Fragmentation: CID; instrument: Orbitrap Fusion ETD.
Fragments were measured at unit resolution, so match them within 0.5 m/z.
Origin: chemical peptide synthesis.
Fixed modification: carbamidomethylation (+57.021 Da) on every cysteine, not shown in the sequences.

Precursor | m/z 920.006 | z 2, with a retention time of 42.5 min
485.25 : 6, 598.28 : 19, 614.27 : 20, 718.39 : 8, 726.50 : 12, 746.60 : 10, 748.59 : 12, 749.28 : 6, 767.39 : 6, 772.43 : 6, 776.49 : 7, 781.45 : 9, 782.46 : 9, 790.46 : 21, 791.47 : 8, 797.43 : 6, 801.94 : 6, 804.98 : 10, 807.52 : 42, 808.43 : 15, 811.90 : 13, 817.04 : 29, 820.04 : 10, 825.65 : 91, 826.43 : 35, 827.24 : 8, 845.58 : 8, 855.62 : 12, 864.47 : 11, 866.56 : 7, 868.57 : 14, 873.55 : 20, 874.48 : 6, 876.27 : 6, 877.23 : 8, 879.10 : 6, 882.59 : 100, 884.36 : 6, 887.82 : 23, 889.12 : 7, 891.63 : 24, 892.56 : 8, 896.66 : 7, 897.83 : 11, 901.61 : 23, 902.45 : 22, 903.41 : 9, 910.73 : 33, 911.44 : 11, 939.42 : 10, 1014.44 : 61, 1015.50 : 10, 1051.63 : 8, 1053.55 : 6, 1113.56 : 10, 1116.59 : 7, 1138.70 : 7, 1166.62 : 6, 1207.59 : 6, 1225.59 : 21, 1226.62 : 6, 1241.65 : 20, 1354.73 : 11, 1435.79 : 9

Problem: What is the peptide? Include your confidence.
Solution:
* SIFHLKVPESSPIGSAIG, 99%

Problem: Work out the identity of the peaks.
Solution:
ion	m/z
b4	485.25
b5	598.28
y7	614.27
b13 2+	718.39
b6	726.50
y15 2+	746.60
b15 2+	790.46
a7	797.43
b7-H2O	807.52
y16 2+	820.04
b7	825.65
b17 2+	882.59
precursor-H2O 2+	910.73
y11	1014.44
y11 M+1	1015.50
b9	1051.63
y12	1113.56
b10	1138.70
b11-H2O	1207.59
b11	1225.59
b11 M+1	1226.62
y13	1241.65
y14	1354.73
b13	1435.79

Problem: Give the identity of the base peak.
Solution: The signal at m/z 882.59 corresponds to b17 2+, namely the first 17 residues (SIFHLKVPESSPIGSAI), charge 2+.

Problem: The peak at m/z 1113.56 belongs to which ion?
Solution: The signal at m/z 1113.56 is annotated y12: the last 12 residues (VPESSPIGSAIG), charge 1+.

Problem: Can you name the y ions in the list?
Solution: y7, y11, y12, y13, y14, y15 and y16.

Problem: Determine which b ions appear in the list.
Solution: b4, b5, b6, b7, b9, b10, b11, b13, b15 and b17.